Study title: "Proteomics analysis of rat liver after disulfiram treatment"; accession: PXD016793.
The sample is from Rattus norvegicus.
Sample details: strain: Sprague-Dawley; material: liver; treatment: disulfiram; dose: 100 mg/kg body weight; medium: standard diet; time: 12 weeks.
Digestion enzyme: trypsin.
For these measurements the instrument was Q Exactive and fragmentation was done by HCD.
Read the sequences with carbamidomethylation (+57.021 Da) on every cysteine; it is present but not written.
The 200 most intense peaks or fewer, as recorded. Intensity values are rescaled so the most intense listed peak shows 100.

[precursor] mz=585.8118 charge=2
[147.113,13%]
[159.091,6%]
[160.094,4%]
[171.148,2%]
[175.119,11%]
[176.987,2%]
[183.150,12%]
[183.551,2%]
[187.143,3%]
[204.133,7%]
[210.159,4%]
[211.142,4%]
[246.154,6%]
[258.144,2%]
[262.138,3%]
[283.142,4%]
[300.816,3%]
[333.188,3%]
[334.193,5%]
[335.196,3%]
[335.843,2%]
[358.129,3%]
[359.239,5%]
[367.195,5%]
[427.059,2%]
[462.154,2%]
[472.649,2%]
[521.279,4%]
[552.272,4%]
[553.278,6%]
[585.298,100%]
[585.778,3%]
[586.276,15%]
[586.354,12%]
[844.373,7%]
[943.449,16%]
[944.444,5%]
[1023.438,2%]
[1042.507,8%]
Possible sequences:
* KVVYENAYGK: 99%
PTMs: none
Calculated monoisotopic mass: 1169.6081 Da
Error: +0.8 ppm
Explained intensity: 22%
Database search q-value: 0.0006
Protein match: Thioredoxin reductase 1, cytoplasmic (Txnrd1, O89049)
Position in protein: 124-133
Precursor neutral mass: 1169.609 Da
Fragment annotation: 147.113 is y1, 204.133 is y2, 210.159 is b2-H2O, 211.142 is b2-NH3, 367.195 is y3, 552.272 is y5, 844.373 is y7, 943.449 is y8, 1042.507 is y9